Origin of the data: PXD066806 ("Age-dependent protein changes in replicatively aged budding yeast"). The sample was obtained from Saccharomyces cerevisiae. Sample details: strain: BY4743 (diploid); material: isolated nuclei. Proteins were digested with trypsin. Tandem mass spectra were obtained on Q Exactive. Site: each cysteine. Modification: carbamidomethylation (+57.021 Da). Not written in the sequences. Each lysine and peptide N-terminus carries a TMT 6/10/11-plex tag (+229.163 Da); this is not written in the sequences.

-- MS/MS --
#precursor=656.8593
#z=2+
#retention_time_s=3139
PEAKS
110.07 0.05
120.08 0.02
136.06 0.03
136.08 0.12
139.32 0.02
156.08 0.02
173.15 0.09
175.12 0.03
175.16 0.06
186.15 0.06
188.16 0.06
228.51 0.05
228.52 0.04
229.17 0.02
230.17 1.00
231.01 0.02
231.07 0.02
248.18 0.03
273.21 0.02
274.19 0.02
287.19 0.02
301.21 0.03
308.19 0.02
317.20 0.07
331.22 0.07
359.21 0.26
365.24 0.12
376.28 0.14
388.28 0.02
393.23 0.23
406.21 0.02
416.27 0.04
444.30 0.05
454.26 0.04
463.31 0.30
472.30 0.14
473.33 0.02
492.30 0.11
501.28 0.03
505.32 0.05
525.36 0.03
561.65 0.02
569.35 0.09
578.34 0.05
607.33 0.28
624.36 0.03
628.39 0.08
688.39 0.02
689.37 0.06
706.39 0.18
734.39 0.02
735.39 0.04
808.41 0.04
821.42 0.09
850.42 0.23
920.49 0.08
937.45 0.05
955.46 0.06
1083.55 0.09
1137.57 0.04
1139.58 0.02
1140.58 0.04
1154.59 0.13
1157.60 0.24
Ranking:
1. YVDQDSK (0.99)
Modifications: only the fixed ones | Explained intensity: 56% | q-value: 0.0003 | Organism: Saccharomyces cerevisiae | Precursor neutral mass: 1311.704 Da
Peak assignments: 136.08 is imm. Y, 230.17 is intact tag, 365.24 is a1, 376.28 is y1, 393.23 is b1, 463.31 is y2, 492.30 is b2, 578.34 is y3, 607.33 is b3, 688.39 is y4-H2O, 689.37 is y4-NH3, 706.39 is y4, 735.39 is b4, 821.42 is y5, 850.42 is b5, 920.49 is y6, 937.45 is b6